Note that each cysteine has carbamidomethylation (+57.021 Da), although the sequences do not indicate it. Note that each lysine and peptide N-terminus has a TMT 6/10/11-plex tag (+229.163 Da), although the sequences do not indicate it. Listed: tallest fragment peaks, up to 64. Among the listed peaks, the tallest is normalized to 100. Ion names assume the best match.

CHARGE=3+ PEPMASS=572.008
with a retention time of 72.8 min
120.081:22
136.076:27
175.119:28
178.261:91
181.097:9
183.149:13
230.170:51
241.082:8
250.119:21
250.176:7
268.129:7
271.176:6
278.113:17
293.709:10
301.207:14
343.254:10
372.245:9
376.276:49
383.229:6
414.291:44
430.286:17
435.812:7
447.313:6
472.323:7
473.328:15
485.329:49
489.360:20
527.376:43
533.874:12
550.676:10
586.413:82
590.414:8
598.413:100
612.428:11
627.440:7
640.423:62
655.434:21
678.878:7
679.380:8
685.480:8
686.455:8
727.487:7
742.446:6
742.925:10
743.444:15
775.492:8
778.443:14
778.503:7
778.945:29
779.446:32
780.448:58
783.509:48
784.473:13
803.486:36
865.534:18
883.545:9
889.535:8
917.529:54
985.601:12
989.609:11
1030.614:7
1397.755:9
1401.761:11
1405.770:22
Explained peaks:
mz,ion
230.170,whole tag
783.509,y7
414.291,b2
527.376,b3
175.119,y1
655.434,b4
301.207,b1
784.473,b5
550.676,precursor-CH4SO 3+
686.455,y6
627.440,a4
472.323,y4
271.176,y2-NH3
Candidate: ALLQEM(+15.99)PLTALLR, probability 0.99
Mods: oxidation on M6
Monoisotopic mass: 1713.0062 Da
Matched intensity: 21%
Bond coverage: 9 of 12
Neutral mass: 1713.002 Da

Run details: Source species: Cricetulus griseus. Sample details: tmt channels: CHO-K1-IgG cells, CHL-YN-IgG cells, lung tissue (triplicates); fraction: 23. Proteolysis: trypsin. Spectra were acquired by HCD fragmentation; the instrument was Orbitrap Fusion Lumos.